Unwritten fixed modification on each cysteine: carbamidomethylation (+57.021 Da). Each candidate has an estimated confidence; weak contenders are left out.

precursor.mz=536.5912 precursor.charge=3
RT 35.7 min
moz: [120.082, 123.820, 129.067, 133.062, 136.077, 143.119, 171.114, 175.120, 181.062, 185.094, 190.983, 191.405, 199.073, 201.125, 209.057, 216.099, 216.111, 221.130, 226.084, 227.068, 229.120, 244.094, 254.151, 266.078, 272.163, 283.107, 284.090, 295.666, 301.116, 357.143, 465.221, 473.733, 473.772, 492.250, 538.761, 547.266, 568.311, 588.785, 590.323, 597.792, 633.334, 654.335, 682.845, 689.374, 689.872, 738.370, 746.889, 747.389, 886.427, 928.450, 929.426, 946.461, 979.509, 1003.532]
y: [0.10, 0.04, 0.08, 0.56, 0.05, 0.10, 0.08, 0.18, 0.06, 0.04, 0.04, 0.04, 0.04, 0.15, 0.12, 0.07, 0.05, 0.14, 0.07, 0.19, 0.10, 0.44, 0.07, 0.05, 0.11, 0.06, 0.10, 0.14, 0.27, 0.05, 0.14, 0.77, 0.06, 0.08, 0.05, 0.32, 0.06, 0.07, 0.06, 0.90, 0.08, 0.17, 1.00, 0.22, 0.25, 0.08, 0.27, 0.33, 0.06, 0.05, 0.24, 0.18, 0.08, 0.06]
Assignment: DQGITFPSGDMQRR (confidence 0.99)
Modifications: none; Chemical formula: C66H106N22O23S; Bond coverage: 7 of 13; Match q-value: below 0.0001; From protein: Fatty acid synthase (LOC113498344, A0A7E5W0P0); Protein positions: 270-283; Taxon: Trichoplusia ni; Observed mass: 1606.752 Da; Residues the ladder does not order: D1-Q2, P7-D10, M11-R13
Fragment assignments:
  682.845 y(12)^2
  597.792 y(10)^2
  473.733 y(8)^2
  244.094 b(2)
  547.266 y(9)^2
  301.116 b(3)
  929.426 y(8)-NH3
  227.068 b(2)-NH3
  946.461 y(8)
  175.120 y(1)
  654.335 y(11)^2
  465.221 y(8)-NH3^2
  295.666 y(4)^2
  272.163 internal-GIT
  284.090 b(3)-NH3
  143.119 internal-GI-CO
  120.082 imm. F
  171.114 internal-GI
  216.099 a(2)
  226.084 b(2)-H2O
  588.785 y(10)-H2O^2
  254.151 internal-GIT-H2O
  590.323 y(4)
  283.107 b(3)-H2O
  357.143 internal-PSGD
  928.450 y(8)-H2O
  185.094 internal-PS

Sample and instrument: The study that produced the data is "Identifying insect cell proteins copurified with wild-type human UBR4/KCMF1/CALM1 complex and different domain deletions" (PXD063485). In terms of species, the sample is from Trichoplusia ni. Sample conditions: strain: High Five cells; material: purified recombinant human UBR4/KCMF1/CALM1 complex with copurified insect proteins; extract: HisTrap affinity and size-exclusion purification. Protein digestion was performed with trypsin. Fragmentation by HCD; spectra measured on Orbitrap Exploris 480.